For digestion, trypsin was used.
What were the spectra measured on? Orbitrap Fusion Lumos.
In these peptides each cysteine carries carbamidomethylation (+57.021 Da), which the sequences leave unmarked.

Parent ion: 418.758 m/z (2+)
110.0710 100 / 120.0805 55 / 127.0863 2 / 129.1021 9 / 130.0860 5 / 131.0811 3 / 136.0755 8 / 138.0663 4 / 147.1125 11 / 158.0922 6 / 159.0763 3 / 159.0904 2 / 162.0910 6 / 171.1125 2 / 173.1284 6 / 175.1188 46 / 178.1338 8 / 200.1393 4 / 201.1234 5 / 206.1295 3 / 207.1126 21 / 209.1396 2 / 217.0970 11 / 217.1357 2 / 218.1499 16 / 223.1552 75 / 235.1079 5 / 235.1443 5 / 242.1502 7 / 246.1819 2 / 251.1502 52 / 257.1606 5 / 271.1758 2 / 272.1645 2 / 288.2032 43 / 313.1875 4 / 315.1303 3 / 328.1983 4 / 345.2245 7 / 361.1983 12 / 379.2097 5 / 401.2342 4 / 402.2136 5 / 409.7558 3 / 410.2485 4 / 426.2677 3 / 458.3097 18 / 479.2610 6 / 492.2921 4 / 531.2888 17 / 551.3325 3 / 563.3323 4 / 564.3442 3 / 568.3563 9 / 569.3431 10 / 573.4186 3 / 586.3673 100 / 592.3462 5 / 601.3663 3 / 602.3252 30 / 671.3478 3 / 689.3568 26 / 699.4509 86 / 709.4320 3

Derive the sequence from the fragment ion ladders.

Precursor m/z = 418.758, charge = 2+, neutral mass = 835.501 Da.

y-ion ladder, read starting at the C-terminus, from H2O plus a proton (19.018):
y1 175.1188: +156.1010 = R
y3 345.2245: +170.1057 = maybe A + V, or G + L/I; order not shown
y4 458.3097: +113.0852 = L/I
y5 586.3673: +128.0576 = Q
y6 699.4509: +113.0836 = L/I
From the last y ion up to MH+: 137.06 = H

b fragments, read from the N-terminus, starting with one proton (1.007):
b2 251.1502: +250.1429 = maybe H + L/I; order not shown
b3 379.2097: +128.0595 = Q
b4 492.2921: +113.0824 = L/I
b5 563.3323: +71.0402 = A
Spacing between the final b ion and MH+ minus water: 255.17 = maybe R + V; order not shown

Across the two ladders, b 563.3323 to the complement of y 175.1188: 99.06 = V

The peptide matched here is HLQLAVR; its mass is calculated as 835.503 Da. Note that the steps do not separate L from I.

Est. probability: 99%
Fragment ions:
110.0710 immonium H
158.0922 y1-NH3
171.1125 internal AV
175.1188 y1
223.1552 a2
242.1502 internal LQ
251.1502 b2
257.1606 y2-NH3
313.1875 internal QLA
328.1983 y3-NH3
345.2245 y3
361.1983 b3-H2O
379.2097 b3
409.7558 p-H2O++
410.2485 p-NH3++
426.2677 internal LQLA
458.3097 y4
492.2921 b4
563.3323 b5
569.3431 y5-NH3
586.3673 y5
699.4509 y6